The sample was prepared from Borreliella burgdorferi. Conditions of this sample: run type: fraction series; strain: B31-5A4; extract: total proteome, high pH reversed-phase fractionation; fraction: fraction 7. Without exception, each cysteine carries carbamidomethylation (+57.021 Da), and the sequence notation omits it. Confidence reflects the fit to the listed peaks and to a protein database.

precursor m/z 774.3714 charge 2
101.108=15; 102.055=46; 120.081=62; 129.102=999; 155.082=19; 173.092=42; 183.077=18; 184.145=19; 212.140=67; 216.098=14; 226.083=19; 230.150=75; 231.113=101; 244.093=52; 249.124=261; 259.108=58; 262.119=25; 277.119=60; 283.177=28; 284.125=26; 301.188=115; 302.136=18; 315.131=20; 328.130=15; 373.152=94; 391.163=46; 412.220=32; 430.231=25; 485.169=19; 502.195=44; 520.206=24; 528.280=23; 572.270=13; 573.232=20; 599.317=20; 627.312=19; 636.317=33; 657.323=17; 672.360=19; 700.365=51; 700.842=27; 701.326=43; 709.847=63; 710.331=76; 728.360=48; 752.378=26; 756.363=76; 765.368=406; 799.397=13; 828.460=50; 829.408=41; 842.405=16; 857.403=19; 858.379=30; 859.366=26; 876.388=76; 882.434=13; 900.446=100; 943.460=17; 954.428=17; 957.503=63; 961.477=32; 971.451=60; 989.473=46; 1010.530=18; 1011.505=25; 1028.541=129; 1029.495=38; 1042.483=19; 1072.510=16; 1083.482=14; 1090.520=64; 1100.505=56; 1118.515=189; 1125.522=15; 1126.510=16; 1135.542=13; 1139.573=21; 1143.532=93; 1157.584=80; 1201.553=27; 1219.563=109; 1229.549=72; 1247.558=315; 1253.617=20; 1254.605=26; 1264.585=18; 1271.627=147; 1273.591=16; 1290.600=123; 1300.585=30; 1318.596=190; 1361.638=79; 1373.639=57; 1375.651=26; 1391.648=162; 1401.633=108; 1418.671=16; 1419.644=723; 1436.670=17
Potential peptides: unidentified
Observed mass: 1546.728 Da